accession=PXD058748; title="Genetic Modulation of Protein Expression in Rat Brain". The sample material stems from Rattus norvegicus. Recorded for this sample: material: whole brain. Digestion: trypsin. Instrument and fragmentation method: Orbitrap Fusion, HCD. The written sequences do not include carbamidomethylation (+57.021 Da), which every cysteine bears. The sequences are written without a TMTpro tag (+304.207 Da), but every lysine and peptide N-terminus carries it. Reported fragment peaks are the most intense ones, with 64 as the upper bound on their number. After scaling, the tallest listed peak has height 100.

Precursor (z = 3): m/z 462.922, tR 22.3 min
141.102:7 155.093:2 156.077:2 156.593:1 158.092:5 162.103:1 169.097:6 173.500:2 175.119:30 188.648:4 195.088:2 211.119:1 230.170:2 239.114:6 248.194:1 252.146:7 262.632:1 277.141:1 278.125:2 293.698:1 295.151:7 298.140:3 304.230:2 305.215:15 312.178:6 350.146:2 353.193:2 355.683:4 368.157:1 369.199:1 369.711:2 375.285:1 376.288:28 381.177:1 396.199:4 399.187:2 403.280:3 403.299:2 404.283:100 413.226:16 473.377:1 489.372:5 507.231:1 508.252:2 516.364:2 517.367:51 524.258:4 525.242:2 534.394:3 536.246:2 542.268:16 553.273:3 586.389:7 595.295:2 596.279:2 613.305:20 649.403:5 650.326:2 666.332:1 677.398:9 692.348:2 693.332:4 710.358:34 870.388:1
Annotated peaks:
- 175.12: y1 +R
- 312.18: y2 +H
- 156.59: y2++
- 413.23: y3 +T
- 542.27: y4 +E
- 613.31: y5 +A
- 710.36: y6 +P
- 355.68: y6++
- 870.39: y7 +C
- 404.28: b1 +V
- 517.37: b2 +L
- 677.40: b3 +C
- 158.09: y1-NH3
- 295.15: y2-NH3
- 396.20: y3-NH3
- 524.26: y4-H2O
- 525.24: y4-NH3
- 262.63: y4-H2O++
- 595.30: y5-H2O
- 596.28: y5-NH3
- 692.35: y6-H2O
- 693.33: y6-NH3
- 376.29: a1
- 489.37: a2
- 649.40: a3
- 141.10: int. PA-CO
- 169.10: int. PA
- 211.12: int. TH-CO
- 239.11: int. TH
- 298.14: int. PAE
- 350.15: int. ETH-H2O
- 368.16: int. ETH
- 399.19: int. PAET
- 536.25: int. PAETH
- 305.22: whole tag
ID: VLCPAETHR
Match confidence: firm, 99%
Bonds covered: 8 of 8
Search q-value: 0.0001
From protein: von Willebrand factor A domain-containing protein 8 (Vwa8, A0A0G2K3W1)
Residues: 1062-1070
Order not fixed by the main ion series: none